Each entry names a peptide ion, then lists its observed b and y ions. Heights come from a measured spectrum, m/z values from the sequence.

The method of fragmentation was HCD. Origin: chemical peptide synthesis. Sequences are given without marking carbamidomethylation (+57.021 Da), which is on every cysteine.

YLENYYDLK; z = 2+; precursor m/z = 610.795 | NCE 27
Peak: 147.113 / 8 (y1+)
Peak: 260.197 / 24 (y2+)
Peak: 277.155 / 46 (b2+)
Peak: 375.224 / 12 (y3+)
Peak: 406.197 / 6 (b3+)
Peak: 520.240 / 4 (b4+)
Peak: 529.264 / 4 (y8++)
Peak: 538.287 / 14 (y4+)
Peak: 683.304 / 3 (b5+)
Peak: 701.350 / 12 (y5+)
Peak: 815.393 / 31 (y6+)
Peak: 944.436 / 100 (y7+)
Peak: 961.394 / 2 (b7+)
Peak: 1057.520 / 21 (y8+)

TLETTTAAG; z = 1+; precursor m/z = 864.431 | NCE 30
Peak: 215.139 / 100 (b2+)
Peak: 218.114 / 16 (y3+)
Peak: 319.161 / 14 (y4+)
Peak: 344.182 / 97 (b3+)
Peak: 420.209 / 15 (y5+)
Peak: 445.229 / 51 (b4+)
Peak: 521.257 / 10 (y6+)
Peak: 546.277 / 19 (b5+)
Peak: 718.362 / 12 (b7+)

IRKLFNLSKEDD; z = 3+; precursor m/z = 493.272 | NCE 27
Peak: 134.045 / 20 (y1+)
Peak: 329.724 / 20 (b5++)
Peak: 593.241 / 100 (y5+)
Peak: 615.372 / 40 (b10++)
Peak: 706.325 / 40 (y6+)

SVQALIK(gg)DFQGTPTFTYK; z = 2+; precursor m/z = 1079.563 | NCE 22
Peak: 147.113 / 15 (y1+)
Peak: 310.176 / 27 (y2+)
Peak: 315.166 / 16 (b3+)
Peak: 386.203 / 53 (b4+)
Peak: 411.224 / 39 (y3+)
Peak: 499.287 / 66 (b5+)
Peak: 558.292 / 21 (y4+)
Peak: 612.372 / 55 (b6+)
Peak: 756.393 / 100 (y6+)
Peak: 854.509 / 35 (b7+)
Peak: 886.965 / 36 (y14++)
Peak: 914.462 / 90 (y8+)
Peak: 922.483 / 49 (y15++)
Peak: 969.536 / 22 (b8+)
Peak: 986.512 / 36 (y16++)
Peak: 1042.520 / 35 (y9+)
Peak: 1116.605 / 22 (b9+)
Peak: 1189.589 / 51 (y10+)
Peak: 1244.663 / 31 (b10+)
Peak: 1304.616 / 72 (y11+)
Peak: 1402.733 / 54 (b12+)
Peak: 1546.754 / 67 (y12+)
Peak: 1659.838 / 39 (y13+)

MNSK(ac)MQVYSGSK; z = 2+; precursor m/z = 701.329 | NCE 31
Peak: 147.113 / 8 (y1+)
Peak: 234.145 / 10 (y2+)
Peak: 246.091 / 40 (b2+)
Peak: 291.166 / 19 (y3+)
Peak: 333.123 / 12 (b3+)
Peak: 378.198 / 47 (y4+)
Peak: 503.228 / 10 (b4+)
Peak: 535.271 / 7 (y9++)
Peak: 541.262 / 65 (y5+)
Peak: 578.787 / 5 (y10++)
Peak: 634.269 / 4 (b5+)
Peak: 635.808 / 1 (y11++)
Peak: 640.330 / 41 (y6+)
Peak: 762.327 / 1 (b6+)
Peak: 768.389 / 46 (y7+)
Peak: 861.396 / 1 (b7+)
Peak: 899.429 / 100 (y8+)
Peak: 1069.535 / 24 (y9+)
Peak: 1156.567 / 56 (y10+)
Peak: 1270.610 / 11 (y11+)

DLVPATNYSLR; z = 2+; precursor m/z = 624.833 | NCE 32
Peak: 175.119 / 4 (y1+)
Peak: 229.118 / 48 (b2+)
Peak: 328.187 / 5 (b3+)
Peak: 375.235 / 2 (y3+)
Peak: 461.243 / 45 (y8++)
Peak: 510.777 / 3 (y9++)
Peak: 538.298 / 3 (y4+)
Peak: 652.341 / 4 (y5+)
Peak: 753.389 / 17 (y6+)
Peak: 824.426 / 14 (y7+)
Peak: 921.479 / 100 (y8+)
Peak: 1020.547 / 3 (y9+)

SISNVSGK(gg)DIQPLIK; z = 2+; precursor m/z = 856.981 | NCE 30
Peak: 147.113 / 13 (y1+)
Peak: 201.123 / 26 (b2+)
Peak: 260.197 / 15 (y2+)
Peak: 288.155 / 9 (b3+)
Peak: 373.281 / 3 (y3+)
Peak: 402.198 / 18 (b4+)
Peak: 470.334 / 96 (y4+)
Peak: 501.267 / 27 (b5+)
Peak: 534.824 / 2 (y8++)
Peak: 563.335 / 5 (y9++)
Peak: 588.299 / 4 (b6+)
Peak: 598.392 / 15 (y5+)
Peak: 606.851 / 7 (y10++)
Peak: 656.385 / 9 (y11++)
Peak: 670.844 / 3 (b12++)
Peak: 711.476 / 14 (y6+)
Peak: 713.407 / 8 (y12++)
Peak: 756.923 / 28 (y13++)
Peak: 813.465 / 2 (y14++)
Peak: 826.503 / 29 (y7+)
Peak: 887.458 / 3 (b8+)
Peak: 1002.485 / 5 (b9+)
Peak: 1068.641 / 11 (y8+)
Peak: 1115.569 / 5 (b10+)
Peak: 1125.663 / 43 (y9+)
Peak: 1212.695 / 100 (y10+)
Peak: 1243.628 / 9 (b11+)
Peak: 1311.763 / 13 (y11+)
Peak: 1425.806 / 3 (y12+)
Peak: 1512.838 / 8 (y13+)

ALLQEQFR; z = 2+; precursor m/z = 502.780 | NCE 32
Peak: 175.119 / 15 (y1+)
Peak: 185.128 / 65 (b2+)
Peak: 298.213 / 9 (b3+)
Peak: 322.187 / 12 (y2+)
Peak: 354.177 / 7 (y5++)
Peak: 410.719 / 11 (y6++)
Peak: 450.246 / 24 (y3+)
Peak: 467.261 / 1 (y7++)
Peak: 579.289 / 79 (y4+)
Peak: 707.347 / 95 (y5+)
Peak: 820.431 / 100 (y6+)
Peak: 933.515 / 2 (y7+)